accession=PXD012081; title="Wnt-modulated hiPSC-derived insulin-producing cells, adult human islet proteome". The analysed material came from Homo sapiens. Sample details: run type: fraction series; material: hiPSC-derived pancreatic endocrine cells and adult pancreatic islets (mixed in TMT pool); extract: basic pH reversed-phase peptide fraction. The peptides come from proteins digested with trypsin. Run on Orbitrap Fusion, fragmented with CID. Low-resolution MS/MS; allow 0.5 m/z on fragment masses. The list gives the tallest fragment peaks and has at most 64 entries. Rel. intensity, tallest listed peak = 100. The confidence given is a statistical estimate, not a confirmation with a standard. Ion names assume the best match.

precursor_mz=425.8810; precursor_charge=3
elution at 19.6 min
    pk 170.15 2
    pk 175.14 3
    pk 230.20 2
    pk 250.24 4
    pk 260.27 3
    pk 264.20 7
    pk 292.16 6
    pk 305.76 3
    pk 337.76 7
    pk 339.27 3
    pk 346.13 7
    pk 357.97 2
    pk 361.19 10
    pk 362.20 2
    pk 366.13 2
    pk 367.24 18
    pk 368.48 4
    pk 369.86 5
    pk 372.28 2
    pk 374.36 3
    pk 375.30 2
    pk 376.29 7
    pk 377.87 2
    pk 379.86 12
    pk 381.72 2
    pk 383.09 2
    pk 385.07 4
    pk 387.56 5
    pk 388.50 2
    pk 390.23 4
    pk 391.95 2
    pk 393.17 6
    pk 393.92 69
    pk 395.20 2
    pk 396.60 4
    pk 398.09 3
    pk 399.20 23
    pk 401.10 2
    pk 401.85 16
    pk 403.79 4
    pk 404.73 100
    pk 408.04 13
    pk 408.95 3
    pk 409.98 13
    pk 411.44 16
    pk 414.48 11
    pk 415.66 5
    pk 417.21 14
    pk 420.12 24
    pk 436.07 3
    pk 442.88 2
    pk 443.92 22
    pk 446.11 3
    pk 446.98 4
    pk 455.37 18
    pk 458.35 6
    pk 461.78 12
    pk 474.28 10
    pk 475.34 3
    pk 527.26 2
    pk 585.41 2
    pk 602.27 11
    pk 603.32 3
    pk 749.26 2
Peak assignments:
175.14,y1
361.19,y2
474.28,y3
602.27,y4
749.26,y5
455.37,y6++
367.24,b1
527.26,b2
401.85,b4++
339.27,a1
420.12,precursor-H2O+++
362.20,y2 isotope
475.34,y3 isotope
603.32,y4 isotope
Assignment: [TMT6plex]-HC[Carbamidomethyl]M[Oxidation]QLWR
Confidence: 99%
Other possibilities: -
Mods: a TMT 6/10/11-plex tag on the N-terminus, carbamidomethylation on C2 and oxidation on M3
Theoretical neutral mass: 1274.6215 Da
Error: -0.3 ppm
From protein: UDP-N-acetylglucosamine--peptide N-acetylglucosaminyltransferase 110 kDa subunit (OGT, O15294)
Position in protein: 43-49
Organism: Homo sapiens
Residues the ladder does not order: none